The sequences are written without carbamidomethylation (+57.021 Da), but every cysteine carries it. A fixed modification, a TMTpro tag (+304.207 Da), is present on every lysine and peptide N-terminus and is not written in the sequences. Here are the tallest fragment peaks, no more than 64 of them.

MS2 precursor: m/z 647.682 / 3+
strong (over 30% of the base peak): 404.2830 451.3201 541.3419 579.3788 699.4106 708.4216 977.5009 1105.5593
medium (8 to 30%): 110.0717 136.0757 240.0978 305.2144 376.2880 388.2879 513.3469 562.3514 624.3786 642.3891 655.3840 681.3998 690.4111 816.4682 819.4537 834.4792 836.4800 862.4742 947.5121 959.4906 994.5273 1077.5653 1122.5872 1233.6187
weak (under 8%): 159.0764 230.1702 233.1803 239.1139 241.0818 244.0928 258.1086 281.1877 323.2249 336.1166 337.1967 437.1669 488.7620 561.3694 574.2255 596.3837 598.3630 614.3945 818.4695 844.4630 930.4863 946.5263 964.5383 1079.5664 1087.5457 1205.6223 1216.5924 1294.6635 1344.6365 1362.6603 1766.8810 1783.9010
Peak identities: 451.32 = y(1) +K; 579.38 = y(2) +Q; 708.42 = y(3) +E; 836.48 = y(4) +Q; 964.54 = y(5) +Q; 1079.57 = y(6) +D; 404.28 = b(1) +V; 541.34 = b(2) +H; 642.39 = b(3) +T; 699.41 = b(4) +G; 862.47 = b(5) +Y; 977.50 = b(6) +D; 1105.56 = b(7) +Q; 1233.62 = b(8) +Q; 1362.66 = b(9) +E; 561.37 = y(2)-H2O; 562.35 = y(2)-NH3; 690.41 = y(3)-H2O; 818.47 = y(4)-H2O; 819.45 = y(4)-NH3; 946.53 = y(5)-H2O; 947.51 = y(5)-NH3; 624.38 = b(3)-H2O; 681.40 = b(4)-H2O; 844.46 = b(5)-H2O; 959.49 = b(6)-H2O; 1087.55 = b(7)-H2O; 1216.59 = b(8)-NH3; 376.29 = a(1); 513.35 = a(2); 614.39 = a(3); 834.48 = a(5); 1077.57 = a(7); 1205.62 = a(8); 159.08 = internal TG; 239.11 = internal HT; 240.10 = internal QE-H2O; 244.09 = internal DQ; 258.11 = internal QE; 336.12 = internal GYD; 437.17 = internal TGYD; 110.07 = imm(H); 136.08 = imm(Y); 305.21 = intact tag
Call: VHTGYDQQEQK [very strong]
Modifications: only the fixed ones
Intensity explained: 84%
Bond coverage: 10 of 10
From protein: non-specific serine/threonine protein kinase (PAK4, A0A9F2WMB2)
Observed mass: 1940.024 Da
Order not shown by the fragments: none

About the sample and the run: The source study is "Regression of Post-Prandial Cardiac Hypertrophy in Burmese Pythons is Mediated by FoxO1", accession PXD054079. The sample material stems from Python bivittatus. Experimental condition: material: heart ventricle tissue; mixed: pooled feeding timepoints (TMT multiplex). The digesting enzyme was trypsin. Source instrument: Q Exactive HF-X. Fragments with a clear isotope pattern were recalculated as singly charged ions.